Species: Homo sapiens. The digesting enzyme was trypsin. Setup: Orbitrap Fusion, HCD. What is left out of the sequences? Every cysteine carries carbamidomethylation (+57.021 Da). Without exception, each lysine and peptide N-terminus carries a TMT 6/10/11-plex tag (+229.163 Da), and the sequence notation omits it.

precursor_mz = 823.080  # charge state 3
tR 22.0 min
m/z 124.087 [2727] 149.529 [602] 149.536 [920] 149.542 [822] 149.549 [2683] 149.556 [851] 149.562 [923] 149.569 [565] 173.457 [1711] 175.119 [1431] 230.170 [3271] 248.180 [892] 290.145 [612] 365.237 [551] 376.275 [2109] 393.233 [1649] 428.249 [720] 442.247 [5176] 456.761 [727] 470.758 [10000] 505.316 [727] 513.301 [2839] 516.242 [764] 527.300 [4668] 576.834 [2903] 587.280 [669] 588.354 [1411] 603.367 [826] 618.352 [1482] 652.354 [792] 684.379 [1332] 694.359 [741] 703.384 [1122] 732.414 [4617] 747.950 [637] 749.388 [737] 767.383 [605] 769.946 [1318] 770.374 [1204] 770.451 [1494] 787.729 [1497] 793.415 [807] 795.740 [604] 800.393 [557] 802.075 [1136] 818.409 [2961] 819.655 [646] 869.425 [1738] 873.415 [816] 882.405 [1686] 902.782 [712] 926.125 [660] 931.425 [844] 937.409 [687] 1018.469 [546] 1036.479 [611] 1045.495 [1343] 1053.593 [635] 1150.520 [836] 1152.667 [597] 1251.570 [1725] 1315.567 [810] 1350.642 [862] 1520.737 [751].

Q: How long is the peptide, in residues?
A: Peptide length = 16 residues.

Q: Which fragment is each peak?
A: [(376.275, "y1"), (505.316, "y2"), (652.354, "y3"), (767.383, "y4"), (882.405, "y5"), (1315.567, "y8"), (393.233, "b1"), (603.367, "b3"), (732.414, "b4"), (1152.667, "b8"), (576.834, "b8++"), (684.379, "b10++"), (793.415, "b11++"), (588.354, "y3-CH4SO"), (703.384, "y4-CH4SO"), (818.409, "y5-CH4SO"), (1036.479, "y6-CH4SO"), (1150.520, "y7-CH4SO"), (1251.570, "y8-CH4SO"), (618.352, "b9-H2O++"), (365.237, "a1"), (230.170, "cleaved tag")]

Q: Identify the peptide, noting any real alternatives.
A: YPIEHGIITNW[Dioxidation]DDM[Oxidation]EK
Estimated probability: 0.90
Alternatives: none

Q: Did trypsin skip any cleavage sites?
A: No site was missed.

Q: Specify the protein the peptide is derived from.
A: Actin, alpha skeletal muscle (ACTA1, P68133), residues 71 to 86 (shared; other genes: 3).